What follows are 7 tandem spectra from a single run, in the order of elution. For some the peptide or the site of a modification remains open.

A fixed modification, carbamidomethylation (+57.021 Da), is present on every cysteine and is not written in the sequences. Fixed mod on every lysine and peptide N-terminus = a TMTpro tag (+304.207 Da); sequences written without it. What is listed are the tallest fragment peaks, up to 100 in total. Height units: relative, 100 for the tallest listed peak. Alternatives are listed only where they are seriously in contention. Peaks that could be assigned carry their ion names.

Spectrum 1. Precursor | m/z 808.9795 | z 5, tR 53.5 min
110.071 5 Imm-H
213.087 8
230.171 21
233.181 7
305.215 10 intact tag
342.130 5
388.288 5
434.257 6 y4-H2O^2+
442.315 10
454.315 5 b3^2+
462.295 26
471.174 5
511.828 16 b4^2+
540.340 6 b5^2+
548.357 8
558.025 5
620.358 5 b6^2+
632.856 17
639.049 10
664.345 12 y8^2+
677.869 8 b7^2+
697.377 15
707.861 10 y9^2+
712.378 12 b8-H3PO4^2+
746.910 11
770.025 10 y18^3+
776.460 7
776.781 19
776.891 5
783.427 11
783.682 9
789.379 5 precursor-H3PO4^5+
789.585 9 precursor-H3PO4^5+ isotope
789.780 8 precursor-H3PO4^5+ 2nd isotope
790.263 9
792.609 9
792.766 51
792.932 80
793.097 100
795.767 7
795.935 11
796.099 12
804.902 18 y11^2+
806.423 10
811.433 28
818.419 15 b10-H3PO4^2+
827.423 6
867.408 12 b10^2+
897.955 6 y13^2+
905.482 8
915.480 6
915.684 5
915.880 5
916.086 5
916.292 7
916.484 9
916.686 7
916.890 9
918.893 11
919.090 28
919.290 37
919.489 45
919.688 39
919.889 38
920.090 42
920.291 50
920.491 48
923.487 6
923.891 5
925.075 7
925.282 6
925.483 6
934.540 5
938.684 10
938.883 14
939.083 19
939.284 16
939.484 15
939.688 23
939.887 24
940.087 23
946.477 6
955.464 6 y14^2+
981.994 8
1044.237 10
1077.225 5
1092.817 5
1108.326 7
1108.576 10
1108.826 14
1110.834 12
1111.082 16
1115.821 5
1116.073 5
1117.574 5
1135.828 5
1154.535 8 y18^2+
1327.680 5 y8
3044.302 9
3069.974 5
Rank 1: KGLN[+0.9840]GCDS[+79.9663]PDPDADDSVGHSPESEDKYR - low
Neutral mass: 4039.861 Da

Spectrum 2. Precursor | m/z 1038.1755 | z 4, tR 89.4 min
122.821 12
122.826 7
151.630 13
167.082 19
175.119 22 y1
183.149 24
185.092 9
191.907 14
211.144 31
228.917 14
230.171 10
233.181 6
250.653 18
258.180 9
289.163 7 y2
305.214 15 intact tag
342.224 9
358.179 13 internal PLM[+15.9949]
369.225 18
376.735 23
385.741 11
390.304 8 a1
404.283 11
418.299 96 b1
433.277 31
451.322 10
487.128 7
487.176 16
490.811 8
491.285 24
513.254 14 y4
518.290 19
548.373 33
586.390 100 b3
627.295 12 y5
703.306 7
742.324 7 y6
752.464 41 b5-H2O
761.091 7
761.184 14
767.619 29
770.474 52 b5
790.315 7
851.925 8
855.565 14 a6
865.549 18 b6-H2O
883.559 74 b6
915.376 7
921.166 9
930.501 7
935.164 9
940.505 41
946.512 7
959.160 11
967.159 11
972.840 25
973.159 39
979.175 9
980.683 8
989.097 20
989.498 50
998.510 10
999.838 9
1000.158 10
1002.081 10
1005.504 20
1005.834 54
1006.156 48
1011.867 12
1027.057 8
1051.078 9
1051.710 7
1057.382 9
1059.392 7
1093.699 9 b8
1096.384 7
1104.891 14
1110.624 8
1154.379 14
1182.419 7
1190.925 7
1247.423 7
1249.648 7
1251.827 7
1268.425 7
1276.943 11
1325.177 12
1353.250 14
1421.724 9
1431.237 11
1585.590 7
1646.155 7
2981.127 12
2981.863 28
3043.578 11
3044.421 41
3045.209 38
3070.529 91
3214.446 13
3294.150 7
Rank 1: LPAPSLPLM[+15.9949]MEGNGN[+0.9840]GHEHCS[+79.9663]DCENEEDNSHNR selected as M+1 - very low / LPAPSLPLM[+15.9949]MEGN[+0.9840]GNGHEHCS[+79.9663]DCENEEDNSHNR selected as M+1 - very low / LPAPSLPLM[+15.9949]MEGNGNGHEHCS[+79.9663]DCEN[+0.9840]EEDNSHNR selected as M+1 - very low / LPAPSLPLMM[+15.9949]EGNGNGHEHCS[+79.9663]DCENEEDNSHNR selected as M+2 - very low
Taxon: Mus musculus | Neutral mass: 4148.673 Da (M+1 peak)

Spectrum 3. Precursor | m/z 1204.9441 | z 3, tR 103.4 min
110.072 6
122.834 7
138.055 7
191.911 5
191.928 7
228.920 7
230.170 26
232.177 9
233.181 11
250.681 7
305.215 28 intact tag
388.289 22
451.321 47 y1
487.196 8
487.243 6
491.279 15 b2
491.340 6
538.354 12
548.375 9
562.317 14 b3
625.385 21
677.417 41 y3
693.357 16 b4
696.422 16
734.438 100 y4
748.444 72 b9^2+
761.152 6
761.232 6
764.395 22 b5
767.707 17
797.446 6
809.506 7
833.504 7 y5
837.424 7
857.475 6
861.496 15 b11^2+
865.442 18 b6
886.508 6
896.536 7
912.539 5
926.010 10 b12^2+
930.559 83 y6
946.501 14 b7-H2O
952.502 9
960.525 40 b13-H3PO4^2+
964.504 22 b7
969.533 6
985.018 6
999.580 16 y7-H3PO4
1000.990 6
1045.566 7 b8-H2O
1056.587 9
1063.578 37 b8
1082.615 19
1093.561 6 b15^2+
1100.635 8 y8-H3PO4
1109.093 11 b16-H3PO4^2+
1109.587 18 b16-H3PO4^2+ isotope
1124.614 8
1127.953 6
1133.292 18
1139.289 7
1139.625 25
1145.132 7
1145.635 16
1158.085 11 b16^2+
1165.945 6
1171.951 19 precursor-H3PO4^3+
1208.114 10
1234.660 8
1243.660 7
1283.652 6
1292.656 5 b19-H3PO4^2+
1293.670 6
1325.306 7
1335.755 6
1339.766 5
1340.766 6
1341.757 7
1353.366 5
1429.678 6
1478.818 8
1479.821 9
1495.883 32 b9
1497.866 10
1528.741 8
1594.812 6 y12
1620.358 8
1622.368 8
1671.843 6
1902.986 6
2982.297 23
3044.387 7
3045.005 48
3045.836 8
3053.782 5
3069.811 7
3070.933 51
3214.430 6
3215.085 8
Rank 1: GEAMATVVKPEES[+79.9663]PAEVTS[+79.9663]PVGPEK selected as M+1 - very high
Share of listed intensity explained: 51% | Taxon: Mus musculus | Neutral mass: 3611.810 Da (M+1 peak)

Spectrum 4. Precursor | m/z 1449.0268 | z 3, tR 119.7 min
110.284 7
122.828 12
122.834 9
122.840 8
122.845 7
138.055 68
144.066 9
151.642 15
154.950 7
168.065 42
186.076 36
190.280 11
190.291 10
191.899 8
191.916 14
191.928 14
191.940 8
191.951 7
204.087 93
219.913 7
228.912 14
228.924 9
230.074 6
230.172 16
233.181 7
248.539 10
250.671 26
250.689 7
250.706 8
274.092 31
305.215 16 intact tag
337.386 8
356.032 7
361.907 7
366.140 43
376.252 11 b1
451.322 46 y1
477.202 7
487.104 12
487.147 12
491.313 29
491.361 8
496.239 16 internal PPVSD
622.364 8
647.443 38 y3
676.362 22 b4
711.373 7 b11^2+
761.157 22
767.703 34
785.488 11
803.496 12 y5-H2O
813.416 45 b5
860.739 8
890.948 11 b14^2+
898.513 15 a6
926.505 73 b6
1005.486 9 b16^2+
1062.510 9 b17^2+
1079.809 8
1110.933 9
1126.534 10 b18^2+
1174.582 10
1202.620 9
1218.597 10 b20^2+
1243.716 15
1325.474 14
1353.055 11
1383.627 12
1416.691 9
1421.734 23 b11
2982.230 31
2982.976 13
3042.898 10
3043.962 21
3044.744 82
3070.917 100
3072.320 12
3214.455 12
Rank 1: AQGDHLPPVSDPFDNN[+0.9840]NQIAYVDQSDS[+79.9663]VDSSPVK - low / AQGDHLPPVSDPFDN[+0.9840]NNQIAYVDQSDS[+79.9663]VDSSPVK - very low / AQGDHLPPVSDPFDNNN[+0.9840]QIAYVDQSDS[+79.9663]VDSSPVK - very low
Taxon: Mus musculus | Neutral mass: 4344.059 Da

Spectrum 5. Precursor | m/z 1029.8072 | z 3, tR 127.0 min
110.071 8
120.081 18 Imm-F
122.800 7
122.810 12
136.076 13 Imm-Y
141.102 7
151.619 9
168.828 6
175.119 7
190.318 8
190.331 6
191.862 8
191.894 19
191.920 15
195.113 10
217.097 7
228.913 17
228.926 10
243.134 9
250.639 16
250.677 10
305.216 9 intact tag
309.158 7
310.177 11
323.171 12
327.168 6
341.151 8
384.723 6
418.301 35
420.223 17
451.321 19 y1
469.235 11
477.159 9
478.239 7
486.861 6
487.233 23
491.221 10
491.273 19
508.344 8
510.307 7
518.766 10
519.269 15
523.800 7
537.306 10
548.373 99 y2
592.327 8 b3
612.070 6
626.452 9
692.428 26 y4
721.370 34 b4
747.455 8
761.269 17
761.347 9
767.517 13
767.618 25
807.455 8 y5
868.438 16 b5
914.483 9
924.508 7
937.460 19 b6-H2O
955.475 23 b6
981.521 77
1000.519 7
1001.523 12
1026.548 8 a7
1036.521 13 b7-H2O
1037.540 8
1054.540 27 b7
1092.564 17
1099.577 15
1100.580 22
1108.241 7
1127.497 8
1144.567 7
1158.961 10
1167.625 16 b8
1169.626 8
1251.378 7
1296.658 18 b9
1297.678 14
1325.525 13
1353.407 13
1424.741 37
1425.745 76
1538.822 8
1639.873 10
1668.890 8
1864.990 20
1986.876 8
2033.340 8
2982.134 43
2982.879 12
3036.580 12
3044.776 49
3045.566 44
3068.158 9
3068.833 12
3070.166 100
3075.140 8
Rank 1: ESAEFSVLEY[+79.9663]SEM[+15.9949]GSSFN[+0.9840]GSPK - high
Share of listed intensity explained: 23% | Taxon: Mus musculus | Neutral mass: 3086.400 Da

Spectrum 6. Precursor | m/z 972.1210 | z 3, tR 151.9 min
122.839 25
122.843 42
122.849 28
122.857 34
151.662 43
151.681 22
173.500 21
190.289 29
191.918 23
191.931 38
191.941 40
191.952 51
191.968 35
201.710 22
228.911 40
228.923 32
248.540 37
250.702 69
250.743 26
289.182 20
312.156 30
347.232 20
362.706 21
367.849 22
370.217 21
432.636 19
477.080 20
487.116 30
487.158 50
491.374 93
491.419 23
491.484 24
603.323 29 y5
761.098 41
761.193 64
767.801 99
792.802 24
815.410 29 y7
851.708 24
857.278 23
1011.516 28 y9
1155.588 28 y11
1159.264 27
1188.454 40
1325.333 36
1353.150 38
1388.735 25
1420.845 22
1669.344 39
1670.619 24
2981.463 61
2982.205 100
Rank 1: TCDS[+79.9663]PQNPVDFISGPVPDSPFPR selected as M+1 - low / T[+79.9663]CDSPQN[+0.9840]PVDFISGPVPDSPFPR - very low
Neutral mass: 2913.341 Da (M+1 peak)

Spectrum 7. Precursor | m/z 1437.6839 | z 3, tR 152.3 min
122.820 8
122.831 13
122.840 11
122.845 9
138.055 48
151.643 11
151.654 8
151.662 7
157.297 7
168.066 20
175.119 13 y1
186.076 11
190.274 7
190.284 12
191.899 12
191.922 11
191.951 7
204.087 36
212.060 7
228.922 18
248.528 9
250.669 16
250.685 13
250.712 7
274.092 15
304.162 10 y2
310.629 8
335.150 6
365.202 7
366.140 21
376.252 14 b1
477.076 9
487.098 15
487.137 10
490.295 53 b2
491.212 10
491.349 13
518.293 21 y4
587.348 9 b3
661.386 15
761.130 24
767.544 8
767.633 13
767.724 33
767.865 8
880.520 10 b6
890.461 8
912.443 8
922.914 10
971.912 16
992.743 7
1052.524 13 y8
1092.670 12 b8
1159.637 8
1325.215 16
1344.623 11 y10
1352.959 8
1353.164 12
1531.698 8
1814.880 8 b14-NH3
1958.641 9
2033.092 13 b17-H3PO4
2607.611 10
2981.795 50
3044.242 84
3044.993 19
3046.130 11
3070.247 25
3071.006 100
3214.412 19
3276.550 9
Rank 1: ANPPPVLVNT[+79.9663]DSLETPTYVNGTDADYEYEEITLER selected as M+1 - very low / ANPPPVLVNTDSLET[+79.9663]PTYVNGTDADYEYEEITLER selected as M+1 - very low / ANPPPVLVNTDS[+79.9663]LETPTYVNGTDADYEYEEITLER selected as M+1 - very low / ANPPPVLVNT[+79.9663]DSLETPTYVN[+0.9840]GTDADYEYEEITLER - very low
Neutral mass: 4310.030 Da (M+1 peak)

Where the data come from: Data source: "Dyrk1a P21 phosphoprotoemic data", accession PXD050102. Organism: Mus musculus. Experimental condition: material: whole brain; time: postnatal day 21; extract: phosphopeptide immunoaffinity enrichment. Protease used: trypsin. MS/MS on Orbitrap Fusion, fragmentation by HCD.